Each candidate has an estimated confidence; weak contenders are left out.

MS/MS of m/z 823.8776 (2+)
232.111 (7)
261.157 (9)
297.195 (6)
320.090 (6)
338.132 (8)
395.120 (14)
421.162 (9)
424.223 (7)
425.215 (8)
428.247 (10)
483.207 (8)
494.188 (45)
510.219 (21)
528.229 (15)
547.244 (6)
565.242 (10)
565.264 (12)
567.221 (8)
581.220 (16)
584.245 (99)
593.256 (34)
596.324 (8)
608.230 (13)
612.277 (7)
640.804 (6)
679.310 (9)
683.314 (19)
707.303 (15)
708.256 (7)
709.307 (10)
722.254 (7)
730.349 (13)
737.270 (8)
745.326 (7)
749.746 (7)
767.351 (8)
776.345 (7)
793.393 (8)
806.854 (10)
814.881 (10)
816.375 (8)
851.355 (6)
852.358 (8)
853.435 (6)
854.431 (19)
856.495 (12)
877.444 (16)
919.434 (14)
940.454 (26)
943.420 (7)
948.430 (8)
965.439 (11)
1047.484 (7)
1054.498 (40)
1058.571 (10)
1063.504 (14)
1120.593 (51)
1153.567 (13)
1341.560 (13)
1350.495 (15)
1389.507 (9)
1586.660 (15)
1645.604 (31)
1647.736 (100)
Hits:
1. VKC[+47.9847]DVNSGLVC[+57.0215]YNK	probable
Molecular formula: C67H111N19O25S2; Mass error: -2.0 ppm; Explained intensity: 40%; Cleavages seen: 9 of 13; Order not fixed by the main ion series: V1-D4, N13-K14
Marked peaks: [(261.16, "y2"), (395.12, "KC[+47.9847]D internal"), (424.22, "y3"), (494.19, "b4"), (565.26, "a5"), (567.22, "y4-NH3"), (584.25, "y4"), (593.26, "b5"), (612.28, "b11^2"), (679.31, "a6"), (683.31, "y5"), (707.30, "b6"), (814.88, "parent-H2O^2"), (851.36, "b8"), (853.44, "y7"), (940.45, "y8"), (1054.50, "y9"), (1063.50, "b10"), (1153.57, "y10")]

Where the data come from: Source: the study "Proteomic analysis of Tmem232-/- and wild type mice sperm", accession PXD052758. Source organism: Mus musculus. Conditions of this sample: material: sperm from caudal epididymis; time: 8 weeks old; multiplexed genotypes: Tmem232 knockout and wild type. The protease here was trypsin. Instrument for these spectra: timsTOF Pro. Peaks come from MaxQuant's processed lists, in which most multiply charged fragments are given as 1+.